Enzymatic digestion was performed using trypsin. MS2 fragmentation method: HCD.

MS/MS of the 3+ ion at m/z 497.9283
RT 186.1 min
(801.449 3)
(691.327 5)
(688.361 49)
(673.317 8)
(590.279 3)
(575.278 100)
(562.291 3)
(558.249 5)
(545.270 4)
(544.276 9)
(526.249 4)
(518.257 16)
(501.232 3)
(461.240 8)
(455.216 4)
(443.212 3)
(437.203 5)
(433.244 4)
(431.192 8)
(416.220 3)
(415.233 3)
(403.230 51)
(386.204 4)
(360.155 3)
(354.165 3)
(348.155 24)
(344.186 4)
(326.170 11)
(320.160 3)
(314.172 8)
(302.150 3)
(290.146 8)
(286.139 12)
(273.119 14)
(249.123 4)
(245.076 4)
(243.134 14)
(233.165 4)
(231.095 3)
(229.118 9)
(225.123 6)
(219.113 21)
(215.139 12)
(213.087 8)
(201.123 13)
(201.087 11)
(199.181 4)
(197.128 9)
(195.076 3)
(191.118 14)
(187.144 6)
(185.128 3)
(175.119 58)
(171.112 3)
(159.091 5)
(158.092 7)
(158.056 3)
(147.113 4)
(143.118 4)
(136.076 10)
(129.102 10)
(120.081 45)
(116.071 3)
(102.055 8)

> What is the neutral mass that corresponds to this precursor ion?
1490.763 Da, i.e. (m/z − 1.00728) × 3.

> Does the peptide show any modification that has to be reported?
No.

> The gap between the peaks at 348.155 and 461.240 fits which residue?
They sit 113.085 apart, and that matches leucine or isoleucine (L/I) (residue mass 113.084).

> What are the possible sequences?
FAELETILGDIDR
Chance of being right: 99%

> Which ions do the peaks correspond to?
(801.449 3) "y7"
(691.327 5) "b6"
(688.361 49) "y6"
(673.317 8) "b6-H2O"
(590.279 3) "b5"
(575.278 100) "y5"
(562.291 3) "unassigned"
(558.249 5) "y5-NH3"
(545.270 4) "unassigned"
(544.276 9) "unassigned"
(526.249 4) "unassigned"
(518.257 16) "y4"
(501.232 3) "y4-NH3"
(461.240 8) "b4"
(455.216 4) "unassigned"
(443.212 3) "int AELE"
(437.203 5) "unassigned"
(433.244 4) "a4"
(431.192 8) "unassigned"
(416.220 3) "unassigned"
(415.233 3) "unassigned"
(403.230 51) "y3"
(386.204 4) "y3-NH3"
(360.155 3) "unassigned"
(354.165 3) "unassigned"
(348.155 24) "b3"
(344.186 4) "unassigned"
(326.170 11) "unassigned"
(320.160 3) "a3"
(314.172 8) "int AEL"
(302.150 3) "unassigned"
(290.146 8) "y2"
(286.139 12) "int LGD"
(273.119 14) "y2-NH3"
(249.123 4) "unassigned"
(245.076 4) "unassigned"
(243.134 14) "int EL"
(233.165 4) "unassigned"
(231.095 3) "unassigned"
(229.118 9) "int DI"
(225.123 6) "int EL-H2O"
(219.113 21) "b2"
(215.139 12) "int TI"
(213.087 8) "unassigned"
(201.123 13) "int DI-CO"
(201.087 11) "int AE"
(199.181 4) "unassigned"
(197.128 9) "int TI-H2O"
(195.076 3) "unassigned"
(191.118 14) "a2"
(187.144 6) "int TI-CO"
(185.128 3) "unassigned"
(175.119 58) "y1"
(171.112 3) "int LG"
(159.091 5) "unassigned"
(158.092 7) "y1-NH3"
(158.056 3) "unassigned"
(147.113 4) "unassigned"
(143.118 4) "int LG-CO"
(136.076 10) "unassigned"
(129.102 10) "unassigned"
(120.081 45) "imm F"
(116.071 3) "unassigned"
(102.055 8) "imm E"

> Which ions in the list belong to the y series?
y1, y2, y3, y4, y5, y6 and y7.

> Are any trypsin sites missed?
No missed sites.